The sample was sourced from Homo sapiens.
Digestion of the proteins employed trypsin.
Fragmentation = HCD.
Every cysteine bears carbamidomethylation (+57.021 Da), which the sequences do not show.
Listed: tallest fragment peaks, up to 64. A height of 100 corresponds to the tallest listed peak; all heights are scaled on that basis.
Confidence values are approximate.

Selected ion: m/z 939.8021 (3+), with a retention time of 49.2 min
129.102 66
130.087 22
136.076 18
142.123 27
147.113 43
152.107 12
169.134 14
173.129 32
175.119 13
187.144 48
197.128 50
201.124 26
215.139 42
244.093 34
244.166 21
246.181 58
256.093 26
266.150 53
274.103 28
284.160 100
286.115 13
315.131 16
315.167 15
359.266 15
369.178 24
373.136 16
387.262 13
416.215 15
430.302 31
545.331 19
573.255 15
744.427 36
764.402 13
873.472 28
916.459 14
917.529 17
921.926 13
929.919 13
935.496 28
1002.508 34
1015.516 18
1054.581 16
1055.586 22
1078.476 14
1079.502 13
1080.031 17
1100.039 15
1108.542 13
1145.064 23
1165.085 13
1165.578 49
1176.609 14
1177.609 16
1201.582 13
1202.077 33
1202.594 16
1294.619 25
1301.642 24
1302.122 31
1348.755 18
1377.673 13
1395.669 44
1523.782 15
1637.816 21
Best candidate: LTSLNEEYTKNKTEYEEAQDAIVK selected as M+1 [good]
Modifications: none
Chemical formula: C122H194N30O46
Monoisotopic mass: 2815.3763 Da
Matched intensity: 64%
Backbone bonds with an ion: 17 of 23
Protein's organism: Homo sapiens
Neutral mass: 2816.384 Da (M+1 peak)
Fragment assignments: y1 147.113, y2 246.181, y3 359.266, y4 430.302, y5 545.331, y7 744.427, y8 873.472, y9 1002.508, y10 1165.578, y11 1294.619, y12 1395.669, y13 1523.782, y14 1637.816, y17²⁺ 1015.516, y18²⁺ 1080.031, y20²⁺ 1201.582, y22²⁺ 1301.642, b2 215.139, y1-H2O 129.102, y1-NH3 130.087, y12-H2O 1377.673, b2-H2O 197.128, b3-H2O 284.160, a2 187.144, SL-CO internal 173.129, SL internal 201.124, NE internal 244.093, AQD internal 315.131, SLN internal 315.167, NEE internal 373.136, TSLN internal 416.215, imm. Y 136.076, y20²⁺+i 1202.077